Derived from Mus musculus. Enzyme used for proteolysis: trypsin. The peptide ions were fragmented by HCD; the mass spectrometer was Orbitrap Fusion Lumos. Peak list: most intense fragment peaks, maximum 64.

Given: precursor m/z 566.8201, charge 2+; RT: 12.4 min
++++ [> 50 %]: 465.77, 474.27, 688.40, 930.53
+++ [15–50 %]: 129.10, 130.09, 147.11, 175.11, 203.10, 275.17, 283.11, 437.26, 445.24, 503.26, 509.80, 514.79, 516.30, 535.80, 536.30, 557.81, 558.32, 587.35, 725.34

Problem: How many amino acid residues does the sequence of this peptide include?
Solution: Residue count: 9.

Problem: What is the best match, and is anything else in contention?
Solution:
- TTK[+114.0429]TLAQQK 0.99

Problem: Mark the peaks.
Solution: y1-H2O at 129.10, y1-NH3 at 130.09, y1 at 147.11, a2 at 175.11, b2 at 203.10, y2 at 275.17, b3 at 445.24, y7²⁺ at 465.77, y4 at 474.27, y8²⁺ at 516.30, parent-H2O²⁺ at 557.81, parent-H2O²⁺ 13C at 558.32, y5 at 587.35, y6 at 688.40, y7 at 930.53

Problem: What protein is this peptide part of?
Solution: Vesicle-associated membrane protein 5 (Vamp5, Q9Z2P8), residues 54 to 62.

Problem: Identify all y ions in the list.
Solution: y1, y2, y4, y5, y6, y7 and y8.

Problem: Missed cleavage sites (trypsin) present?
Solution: It has none.

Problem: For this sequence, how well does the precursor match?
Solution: The computed m/z is 566.8197; the error is therefore +0.8 ppm.